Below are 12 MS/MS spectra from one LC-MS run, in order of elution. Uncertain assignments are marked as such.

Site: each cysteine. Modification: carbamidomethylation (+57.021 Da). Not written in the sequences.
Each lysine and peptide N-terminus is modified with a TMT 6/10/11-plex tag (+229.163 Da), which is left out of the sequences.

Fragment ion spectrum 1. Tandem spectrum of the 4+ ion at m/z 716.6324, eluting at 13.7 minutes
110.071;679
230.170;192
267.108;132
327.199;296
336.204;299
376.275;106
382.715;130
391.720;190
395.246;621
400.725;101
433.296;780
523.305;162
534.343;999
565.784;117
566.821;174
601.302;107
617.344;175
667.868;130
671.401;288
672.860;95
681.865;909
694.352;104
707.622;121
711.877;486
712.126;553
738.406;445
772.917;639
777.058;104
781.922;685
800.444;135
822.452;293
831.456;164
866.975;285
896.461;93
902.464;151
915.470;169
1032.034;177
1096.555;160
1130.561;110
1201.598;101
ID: SKDQGASTEISVASQDEHTGK via the M+1 peak (99%)
Marked peaks: [(110.071, "Imm-H"), (230.170, "intact tag"), (267.108, "internal EH"), (327.199, "y4-18^2+"), (336.204, "y4^2+"), (376.275, "y1"), (391.720, "y5-18^2+"), (395.246, "b3^2+"), (400.725, "y5^2+"), (433.296, "y2"), (523.305, "b6^2+"), (534.343, "y3"), (565.784, "y8^2+"), (566.821, "b7^2+"), (601.302, "y9^2+"), (617.344, "b8^2+"), (671.401, "y4"), (672.860, "b9-18^2+"), (681.865, "b9^2+"), (694.352, "y11^2+"), (711.877, "parent-18^4+"), (712.126, "parent-17^4+"), (738.406, "b10^2+"), (772.917, "b11-18^2+"), (777.058, "b18^3+"), (781.922, "b11^2+"), (800.444, "y5"), (822.452, "b12-18^2+"), (831.456, "b12^2+"), (866.975, "b13^2+"), (915.470, "y6"), (1032.034, "b16^2+"), (1096.555, "b17^2+"), (1130.561, "y8"), (1201.598, "y9")]

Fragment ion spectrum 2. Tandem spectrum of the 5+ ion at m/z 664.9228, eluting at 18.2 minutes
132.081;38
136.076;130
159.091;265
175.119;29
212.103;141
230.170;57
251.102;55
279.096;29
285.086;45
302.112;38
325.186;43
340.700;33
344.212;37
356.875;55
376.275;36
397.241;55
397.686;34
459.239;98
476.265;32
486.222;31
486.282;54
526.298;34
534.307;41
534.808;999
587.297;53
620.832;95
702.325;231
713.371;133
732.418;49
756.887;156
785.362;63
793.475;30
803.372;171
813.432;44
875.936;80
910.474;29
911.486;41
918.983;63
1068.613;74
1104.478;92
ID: NDQDTWDYTNPNLSGQGDPGGNPNKR via the M+2 peak (99%)
Marked peaks: [(136.076, "Imm-Y"), (159.091, "Imm-W"), (175.119, "y1"), (212.103, "internal NP"), (230.170, "intact tag"), (251.102, "internal DY-28"), (279.096, "internal DY"), (302.112, "internal WD"), (325.186, "internal PNL"), (344.212, "b1"), (356.875, "y8^3+"), (459.239, "b2"), (486.282, "y7^2+"), (526.298, "y8-17^2+"), (534.808, "y8^2+"), (587.297, "b3"), (620.832, "y10^2+"), (702.325, "b4"), (713.371, "y12^2+"), (756.887, "y13^2+"), (785.362, "b5-18"), (803.372, "b5"), (813.432, "y14^2+"), (918.983, "y16^2+"), (1068.613, "y8"), (1104.478, "b7")]

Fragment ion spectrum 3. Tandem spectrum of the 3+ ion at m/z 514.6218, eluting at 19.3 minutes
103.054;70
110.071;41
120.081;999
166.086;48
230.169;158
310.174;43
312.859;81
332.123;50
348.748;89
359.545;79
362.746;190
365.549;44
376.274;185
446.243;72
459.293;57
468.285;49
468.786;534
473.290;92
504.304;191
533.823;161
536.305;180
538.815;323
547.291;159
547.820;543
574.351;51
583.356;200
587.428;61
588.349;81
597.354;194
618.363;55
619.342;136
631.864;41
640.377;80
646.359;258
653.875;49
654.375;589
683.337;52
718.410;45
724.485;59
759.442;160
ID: TDTVLVM[Oxidation]CK via the M+1 peak (99%)
Marked peaks: [(230.169, "intact tag"), (376.274, "y1"), (446.243, "b2"), (536.305, "y2"), (547.291, "b3"), (618.363, "a4"), (619.342, "y3-64"), (646.359, "b4"), (683.337, "y3"), (718.410, "y4-64"), (759.442, "b5")]

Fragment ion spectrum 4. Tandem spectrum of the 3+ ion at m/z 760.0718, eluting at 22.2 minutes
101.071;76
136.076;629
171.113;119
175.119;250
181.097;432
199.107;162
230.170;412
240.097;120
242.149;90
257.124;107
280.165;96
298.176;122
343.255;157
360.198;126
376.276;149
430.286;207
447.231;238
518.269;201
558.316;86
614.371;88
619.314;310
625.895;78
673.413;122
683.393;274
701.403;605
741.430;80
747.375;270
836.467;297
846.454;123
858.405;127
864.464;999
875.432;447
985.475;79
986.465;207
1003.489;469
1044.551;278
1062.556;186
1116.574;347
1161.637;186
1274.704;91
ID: LSPSSYPTVIQQQTASGQR via the M+1 peak (99%)
Marked peaks: [(101.071, "Imm-Q"), (136.076, "Imm-Y"), (171.113, "internal PT-28"), (175.119, "y1"), (181.097, "internal PT-18"), (199.107, "internal PT"), (230.170, "intact tag"), (242.149, "internal IQ"), (257.124, "internal QQ"), (280.165, "internal PTV-18"), (298.176, "internal PTV"), (343.255, "b1"), (360.198, "y3"), (430.286, "b2"), (447.231, "y4"), (518.269, "y5"), (614.371, "b4"), (619.314, "y6"), (683.393, "b5-18"), (701.403, "b5"), (747.375, "y7"), (836.467, "a6"), (846.454, "b6-18"), (858.405, "y8-17"), (864.464, "b6"), (875.432, "y8"), (985.475, "y9-18"), (986.465, "y9-17"), (1003.489, "y9"), (1044.551, "b8-18"), (1116.574, "y10"), (1161.637, "b9")]

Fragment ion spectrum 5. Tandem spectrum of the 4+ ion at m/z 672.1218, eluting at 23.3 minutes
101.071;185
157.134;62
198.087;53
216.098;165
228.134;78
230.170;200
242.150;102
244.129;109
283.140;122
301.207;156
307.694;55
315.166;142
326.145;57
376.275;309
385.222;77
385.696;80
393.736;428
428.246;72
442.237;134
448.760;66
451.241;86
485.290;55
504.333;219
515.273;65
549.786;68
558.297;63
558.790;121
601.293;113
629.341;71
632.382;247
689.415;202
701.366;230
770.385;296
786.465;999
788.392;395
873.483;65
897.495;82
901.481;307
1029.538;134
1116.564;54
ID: APSTDSLQSQVSGVALQPGQQK via the M+1 peak (99%)
Marked peaks: [(101.071, "Imm-Q"), (198.087, "internal QS-18"), (216.098, "internal QS"), (228.134, "internal QV"), (230.170, "intact tag"), (242.150, "internal LQ"), (244.129, "internal VSG"), (283.140, "internal QPG"), (301.207, "b1"), (315.166, "internal SQV"), (376.275, "y1"), (385.222, "y5-17^2+"), (393.736, "y5^2+"), (485.290, "b3"), (504.333, "y2"), (689.415, "y4"), (701.366, "b5"), (770.385, "b6-18"), (786.465, "y5"), (788.392, "b6"), (873.483, "a7"), (897.495, "y6-17"), (901.481, "b7"), (1029.538, "b8"), (1116.564, "b9")]

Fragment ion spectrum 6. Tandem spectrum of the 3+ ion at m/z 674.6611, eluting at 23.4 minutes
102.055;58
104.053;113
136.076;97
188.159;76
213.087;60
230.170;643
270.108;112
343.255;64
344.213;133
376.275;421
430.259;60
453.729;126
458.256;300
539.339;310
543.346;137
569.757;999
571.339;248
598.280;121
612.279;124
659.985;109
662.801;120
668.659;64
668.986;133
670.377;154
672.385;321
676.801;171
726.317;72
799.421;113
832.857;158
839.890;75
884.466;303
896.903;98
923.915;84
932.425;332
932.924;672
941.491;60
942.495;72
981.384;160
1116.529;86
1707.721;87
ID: no reliable match

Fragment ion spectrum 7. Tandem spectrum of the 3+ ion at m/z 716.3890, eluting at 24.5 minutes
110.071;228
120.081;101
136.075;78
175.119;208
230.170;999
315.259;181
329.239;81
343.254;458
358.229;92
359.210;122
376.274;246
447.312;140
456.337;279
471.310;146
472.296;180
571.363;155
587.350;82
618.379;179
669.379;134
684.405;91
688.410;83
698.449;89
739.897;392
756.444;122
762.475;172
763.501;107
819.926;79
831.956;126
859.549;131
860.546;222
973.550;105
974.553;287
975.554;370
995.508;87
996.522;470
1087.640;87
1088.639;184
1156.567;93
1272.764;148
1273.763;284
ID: VSW[Dioxidation]KPTSSDIAFYR (40%)
Marked peaks: [(120.081, "Imm-F"), (136.075, "Imm-Y"), (175.119, "y1"), (230.170, "intact tag"), (329.239, "b1"), (669.379, "y5"), (739.897, "b9^2+"), (831.956, "b11^2+"), (974.553, "b4-17"), (1088.639, "b5"), (1156.567, "y10")]

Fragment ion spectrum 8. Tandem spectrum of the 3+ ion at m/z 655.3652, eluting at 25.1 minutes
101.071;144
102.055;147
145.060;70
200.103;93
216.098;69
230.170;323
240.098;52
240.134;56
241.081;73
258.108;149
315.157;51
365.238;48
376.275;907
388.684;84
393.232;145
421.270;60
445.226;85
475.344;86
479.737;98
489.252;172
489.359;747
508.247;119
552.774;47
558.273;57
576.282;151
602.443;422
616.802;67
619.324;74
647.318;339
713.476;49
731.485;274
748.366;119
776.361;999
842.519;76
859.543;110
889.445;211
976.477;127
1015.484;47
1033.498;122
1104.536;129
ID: GSN[Deamidated]SAELSGAQELLK via the M+1 peak (80%)
Marked peaks: [(101.071, "Imm-Q"), (102.055, "Imm-E"), (145.060, "internal SG"), (200.103, "internal AQ"), (216.098, "internal SGA"), (230.170, "intact tag"), (240.098, "internal QE-18"), (258.108, "internal QE"), (376.275, "y1"), (421.270, "y5-18^2+"), (489.252, "b3"), (489.359, "y2"), (558.273, "b4-18"), (576.282, "b4"), (602.443, "y3"), (619.324, "a5"), (647.318, "b5"), (713.476, "y4-18"), (731.485, "y4"), (748.366, "a6"), (776.361, "b6"), (842.519, "y5-17"), (859.543, "y5"), (889.445, "b7"), (976.477, "b8"), (1015.484, "b9-18"), (1033.498, "b9"), (1104.536, "b10")]

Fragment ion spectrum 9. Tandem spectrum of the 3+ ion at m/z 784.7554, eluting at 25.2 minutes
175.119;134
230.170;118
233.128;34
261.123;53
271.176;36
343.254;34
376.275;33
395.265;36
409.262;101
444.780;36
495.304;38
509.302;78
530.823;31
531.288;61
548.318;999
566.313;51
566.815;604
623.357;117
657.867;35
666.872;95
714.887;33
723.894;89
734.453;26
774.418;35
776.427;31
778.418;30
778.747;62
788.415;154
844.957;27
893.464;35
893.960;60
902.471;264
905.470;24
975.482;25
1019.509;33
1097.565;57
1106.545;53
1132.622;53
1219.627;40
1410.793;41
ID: KTEAEDLSNELDPYIR via the M+1 peak (99%)
Marked peaks: [(175.119, "y1"), (230.170, "intact tag"), (233.128, "internal PY-28"), (261.123, "internal PY"), (271.176, "y2-17"), (409.262, "b3^2+"), (444.780, "b4^2+"), (509.302, "b5^2+"), (531.288, "y4-17"), (548.318, "y4"), (566.815, "b6^2+"), (623.357, "b7^2+"), (657.867, "b8-18^2+"), (666.872, "b8^2+"), (714.887, "b9-18^2+"), (723.894, "b9^2+"), (776.427, "y6"), (778.418, "parent-18^3+"), (778.747, "parent-17^3+"), (788.415, "b10^2+"), (844.957, "b11^2+"), (893.464, "b12-18^2+"), (893.960, "b12-17^2+"), (902.471, "b12^2+"), (905.470, "y7"), (1019.509, "y8"), (1106.545, "y9"), (1132.622, "b6"), (1219.627, "y10")]

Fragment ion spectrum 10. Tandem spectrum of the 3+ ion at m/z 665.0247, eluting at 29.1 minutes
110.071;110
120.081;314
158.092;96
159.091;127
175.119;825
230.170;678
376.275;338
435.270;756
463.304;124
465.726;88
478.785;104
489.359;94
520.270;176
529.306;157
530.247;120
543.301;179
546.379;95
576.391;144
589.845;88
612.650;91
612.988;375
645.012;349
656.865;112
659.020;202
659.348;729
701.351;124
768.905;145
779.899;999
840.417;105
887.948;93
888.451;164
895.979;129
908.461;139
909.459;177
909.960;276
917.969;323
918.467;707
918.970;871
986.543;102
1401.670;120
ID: AKFEELNMDLFR with a sodium ion in place of a proton (+21.982 Da) (unlocalised) (40%)
Marked peaks: [(120.081, "Imm-F"), (158.092, "y1-17"), (175.119, "y1"), (230.170, "intact tag"), (435.270, "y3"), (530.247, "y8^2+"), (543.301, "b5^2+"), (656.865, "b7^2+"), (659.020, "parent-18^3+"), (659.348, "parent-17^3+"), (779.899, "b9^2+"), (908.461, "y7")]

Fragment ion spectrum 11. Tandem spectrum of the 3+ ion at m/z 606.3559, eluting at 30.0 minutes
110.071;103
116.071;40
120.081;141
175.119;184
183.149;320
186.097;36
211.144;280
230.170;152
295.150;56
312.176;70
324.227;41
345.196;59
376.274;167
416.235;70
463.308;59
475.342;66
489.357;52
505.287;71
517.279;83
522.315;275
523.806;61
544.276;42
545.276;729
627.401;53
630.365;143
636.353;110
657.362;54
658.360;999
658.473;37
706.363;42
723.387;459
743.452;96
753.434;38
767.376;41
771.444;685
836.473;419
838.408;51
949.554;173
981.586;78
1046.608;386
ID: DAELLPLISNPLHR (99%)
Precursor mass error: +2.7 ppm
Marked peaks: [(110.071, "Imm-H"), (175.119, "y1"), (183.149, "internal LP-28"), (211.144, "internal LP"), (230.170, "intact tag"), (295.150, "y2-17"), (312.176, "y2"), (324.227, "internal LLP"), (345.196, "b1"), (416.235, "b2"), (505.287, "y4-17"), (517.279, "a3"), (522.315, "y4"), (523.806, "y9^2+"), (545.276, "b3"), (630.365, "a4"), (636.353, "y5"), (658.360, "b4"), (706.363, "y6-17"), (723.387, "y6"), (743.452, "a5"), (753.434, "b5-18"), (771.444, "b5"), (836.473, "y7"), (949.554, "y8"), (981.586, "b7"), (1046.608, "y9")]

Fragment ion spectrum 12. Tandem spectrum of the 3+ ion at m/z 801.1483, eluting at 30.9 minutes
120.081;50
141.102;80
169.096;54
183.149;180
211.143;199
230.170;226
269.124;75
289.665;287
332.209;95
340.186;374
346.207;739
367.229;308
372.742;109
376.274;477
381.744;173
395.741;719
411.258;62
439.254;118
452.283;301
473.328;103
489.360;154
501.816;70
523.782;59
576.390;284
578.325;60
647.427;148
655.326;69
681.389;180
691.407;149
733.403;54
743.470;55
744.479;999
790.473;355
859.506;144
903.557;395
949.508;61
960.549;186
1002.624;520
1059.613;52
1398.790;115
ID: HPNLVIVPLEVTDPASIK via the M+1 peak (99%)
Marked peaks: [(141.102, "internal PA-28"), (169.096, "internal PA"), (183.149, "internal PL-28"), (211.143, "internal PL"), (230.170, "intact tag"), (289.665, "b3^2+"), (340.186, "internal PLE"), (346.207, "b4^2+"), (367.229, "b1"), (372.742, "y5^2+"), (376.274, "y1"), (395.741, "b5^2+"), (439.254, "internal VPLE"), (452.283, "b6^2+"), (489.360, "y2"), (501.816, "b7^2+"), (576.390, "y3"), (578.325, "b3"), (647.427, "y4"), (655.326, "internal PLEVTD"), (691.407, "b4"), (744.479, "y5"), (790.473, "b5"), (859.506, "y6"), (903.557, "b6"), (960.549, "y7"), (1002.624, "b7"), (1059.613, "y8"), (1398.790, "y11")]

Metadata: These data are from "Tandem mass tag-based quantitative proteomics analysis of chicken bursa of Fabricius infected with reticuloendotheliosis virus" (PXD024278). The sample under study is from Gallus gallus. The study examines how reticuloendotheliosis virus infection changes the proteome of the chicken bursa of Fabricius over time. Uninfected control chickens were compared with chickens 7, 14, 21 and 28 days after intraperitoneal infection, three chickens per group, using TMT labelling with all groups pooled in each multiplexed set. Sample details: strain: specific-pathogen-free chicken; material: bursa of Fabricius; fraction: 5. Proteolysis was carried out with trypsin. MS/MS on Q Exactive Plus, fragmentation by HCD.